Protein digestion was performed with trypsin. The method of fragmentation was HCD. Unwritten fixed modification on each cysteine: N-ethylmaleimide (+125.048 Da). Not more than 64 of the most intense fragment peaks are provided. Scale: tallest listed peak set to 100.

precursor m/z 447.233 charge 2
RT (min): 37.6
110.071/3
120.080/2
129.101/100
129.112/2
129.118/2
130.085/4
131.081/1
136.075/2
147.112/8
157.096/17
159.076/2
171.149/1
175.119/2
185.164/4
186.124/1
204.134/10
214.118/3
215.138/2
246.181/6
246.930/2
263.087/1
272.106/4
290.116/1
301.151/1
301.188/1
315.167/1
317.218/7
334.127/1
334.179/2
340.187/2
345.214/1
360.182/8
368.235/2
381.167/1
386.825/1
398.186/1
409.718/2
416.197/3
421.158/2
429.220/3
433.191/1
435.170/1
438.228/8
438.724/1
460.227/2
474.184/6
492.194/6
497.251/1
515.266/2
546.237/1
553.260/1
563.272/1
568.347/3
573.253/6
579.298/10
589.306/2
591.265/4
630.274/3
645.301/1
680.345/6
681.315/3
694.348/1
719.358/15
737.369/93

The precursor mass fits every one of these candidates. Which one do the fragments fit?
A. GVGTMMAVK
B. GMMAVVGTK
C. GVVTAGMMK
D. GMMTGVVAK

A, namely GVGTMMAVK. b and y ions matched in the spectrum: 9 for A, 1 for B, 3 for C and 3 for D.

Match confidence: 0.99
Labelled peaks:
- y1, 147.112
- y2, 246.181
- y3, 317.218
- y5, 579.298
- y6, 680.345
- y7, 737.369
- b2, 157.096
- b3, 214.118
- b4, 315.167
- y1-NH3, 130.085
- y7-H2O, 719.358
- y7-H2O++, 360.182
- y8-H2O++, 409.718
- b7-H2O, 630.274
- a2, 129.101
- a3, 186.124
- precursor-H2O++, 438.228
- precursor-NH3++, 438.724
- internal-GT-CO, 131.081
- internal-GT, 159.076
- internal-MM, 263.087
- internal-GTM-H2O, 272.106
- internal-GTM, 290.116
- internal-MMA, 334.127
- internal-GTMM, 421.158
- internal-MMAV, 433.191
- internal-TMMA, 435.170